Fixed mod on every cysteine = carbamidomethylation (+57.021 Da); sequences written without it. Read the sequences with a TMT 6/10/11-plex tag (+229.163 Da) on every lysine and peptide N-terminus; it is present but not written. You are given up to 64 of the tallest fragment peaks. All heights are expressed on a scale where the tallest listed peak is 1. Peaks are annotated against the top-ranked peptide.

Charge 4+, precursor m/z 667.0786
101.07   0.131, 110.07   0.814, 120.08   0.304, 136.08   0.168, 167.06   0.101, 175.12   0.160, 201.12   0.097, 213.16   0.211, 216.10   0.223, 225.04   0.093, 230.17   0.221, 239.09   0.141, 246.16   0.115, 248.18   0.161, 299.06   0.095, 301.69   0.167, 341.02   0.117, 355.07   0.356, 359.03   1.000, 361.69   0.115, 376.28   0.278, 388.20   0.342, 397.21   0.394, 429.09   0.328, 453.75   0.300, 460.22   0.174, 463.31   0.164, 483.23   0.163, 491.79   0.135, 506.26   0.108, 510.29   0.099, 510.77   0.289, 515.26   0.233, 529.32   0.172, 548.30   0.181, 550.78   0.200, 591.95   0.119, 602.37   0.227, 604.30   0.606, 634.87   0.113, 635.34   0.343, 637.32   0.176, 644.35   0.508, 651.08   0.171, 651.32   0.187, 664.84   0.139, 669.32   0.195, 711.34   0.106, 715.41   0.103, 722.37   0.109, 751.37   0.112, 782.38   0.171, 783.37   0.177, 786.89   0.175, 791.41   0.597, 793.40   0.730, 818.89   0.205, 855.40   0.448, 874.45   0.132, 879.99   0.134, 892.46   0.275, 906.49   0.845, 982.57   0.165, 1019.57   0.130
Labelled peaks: 175.12 y1, 855.40 y7, 669.32 y11²⁺, 783.37 y13²⁺, 818.89 y14²⁺, 591.95 y15³⁺, 529.32 b3, 644.35 b4, 791.41 b5, 892.46 b6, 515.26 b7²⁺, 550.78 b8²⁺, 664.84 b10²⁺, 604.30 b14³⁺, 637.32 y11-CH4SO²⁺, 751.37 y13-CH4SO²⁺, 786.89 y14-CH4SO²⁺, 874.45 b6-H2O, 506.26 b7-H2O²⁺, 651.08 precursor-CH4SO⁴⁺, 483.23 internal DNRP, 110.07 imm. H, 120.08 imm. F, 136.08 imm. Y, 230.17 cleaved tag, 651.32 precursor-CH4SO⁴⁺ isotope
Putative peptide: AIDDFTHAIDNRPDPVSYM(+15.99)SR (strong)
Mods: oxidation on M19 | Molecular formula: C112[13C]4H178N31[15N]O38S | Precursor error: +1.8 ppm | Matched intensity: 43% | Precursor neutral mass: 2664.285 Da

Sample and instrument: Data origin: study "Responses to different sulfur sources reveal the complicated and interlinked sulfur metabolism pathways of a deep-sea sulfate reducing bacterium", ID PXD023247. Material from Oceanidesulfovibrio marinus was analysed. Sample details: run type: fraction series; strain: CS1; material: cells. The protein sample was treated with trypsin for digestion. Acquired on Q Exactive Plus with HCD.